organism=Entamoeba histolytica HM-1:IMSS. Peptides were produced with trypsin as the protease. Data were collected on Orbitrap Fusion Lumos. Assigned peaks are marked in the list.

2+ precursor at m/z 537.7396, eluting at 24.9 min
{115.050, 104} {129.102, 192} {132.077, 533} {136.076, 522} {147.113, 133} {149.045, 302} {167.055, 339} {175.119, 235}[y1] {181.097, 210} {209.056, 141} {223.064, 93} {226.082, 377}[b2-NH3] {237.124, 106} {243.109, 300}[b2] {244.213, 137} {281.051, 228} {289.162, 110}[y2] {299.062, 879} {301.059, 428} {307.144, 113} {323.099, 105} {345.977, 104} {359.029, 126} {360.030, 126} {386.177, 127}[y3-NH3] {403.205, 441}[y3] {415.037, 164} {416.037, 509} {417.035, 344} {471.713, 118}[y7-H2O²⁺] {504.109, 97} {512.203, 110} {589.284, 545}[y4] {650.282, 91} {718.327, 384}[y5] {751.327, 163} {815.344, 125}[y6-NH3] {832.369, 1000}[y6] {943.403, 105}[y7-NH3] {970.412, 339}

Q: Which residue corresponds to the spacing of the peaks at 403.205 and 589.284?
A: Spacing 186.079 -> tryptophan (W), residue mass 186.079.

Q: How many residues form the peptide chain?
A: A total of 8 residues.

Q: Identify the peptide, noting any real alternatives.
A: NQNEWNNR
Conf.: 99%
Other contenders: -

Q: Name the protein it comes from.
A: Wntless-like transmembrane domain-containing protein (EHI_139040, C4M4J4), residues 431 to 438.

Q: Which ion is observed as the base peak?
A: For m/z 832.369, the assignment is y6: the last 6 residues (NEWNNR), charge 1+.

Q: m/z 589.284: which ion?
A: m/z 589.284 is assigned as y4, that is, the last 4 residues (WNNR), charge 1+.

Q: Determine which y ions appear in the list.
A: y1, y2, y3, y4, y5 and y6.